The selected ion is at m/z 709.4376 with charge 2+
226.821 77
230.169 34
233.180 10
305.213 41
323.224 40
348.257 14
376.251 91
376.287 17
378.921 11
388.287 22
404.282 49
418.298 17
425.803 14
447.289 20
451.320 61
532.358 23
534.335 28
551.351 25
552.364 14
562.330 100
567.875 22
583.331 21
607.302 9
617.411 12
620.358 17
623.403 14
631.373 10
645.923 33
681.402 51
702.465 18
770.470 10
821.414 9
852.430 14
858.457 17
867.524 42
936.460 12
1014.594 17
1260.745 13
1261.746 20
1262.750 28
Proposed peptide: [+304.2071]-VFPFATK[+304.2071] [99%]
PTMs: a TMTpro tag on the N-terminus and a TMTpro tag on K7
Cleavages seen: 6 of 6
Marked peaks:
226.821 77 ?
230.169 34 ?
233.180 10 ?
305.213 41 tag ion
323.224 40 ?
348.257 14 ?
376.251 91 ?
376.287 17 a1
378.921 11 ?
388.287 22 ?
404.282 49 b1
418.298 17 ?
425.803 14 ?
447.289 20 ?
451.320 61 y1
532.358 23 ?
534.335 28 ?
551.351 25 b2
552.364 14 y2
562.330 100 ?
567.875 22 ?
583.331 21 ?
607.302 9 ?
617.411 12 ?
620.358 17 ?
623.403 14 y3
631.373 10 ?
645.923 33 ?
681.402 51 ?
702.465 18 ?
770.470 10 y4
821.414 9 ?
852.430 14 ?
858.457 17 ?
867.524 42 y5
936.460 12 ?
1014.594 17 y6
1260.745 13 ?
1261.746 20 ?
1262.750 28 ?

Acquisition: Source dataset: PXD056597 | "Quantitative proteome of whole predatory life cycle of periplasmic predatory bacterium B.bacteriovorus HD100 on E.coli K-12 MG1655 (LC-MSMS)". The origin of the sample is Bdellovibrio bacteriovorus HD100. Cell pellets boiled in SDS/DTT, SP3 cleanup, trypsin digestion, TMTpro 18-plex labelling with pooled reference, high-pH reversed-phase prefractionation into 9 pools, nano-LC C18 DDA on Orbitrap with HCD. Conditions of this sample: strain: HD100 and K-12 MG1655; material: cell pellet; genotype: wild type; medium: Ca/HEPES buffer. Digestion was done with trypsin. MS/MS acquired on Orbitrap Fusion Lumos.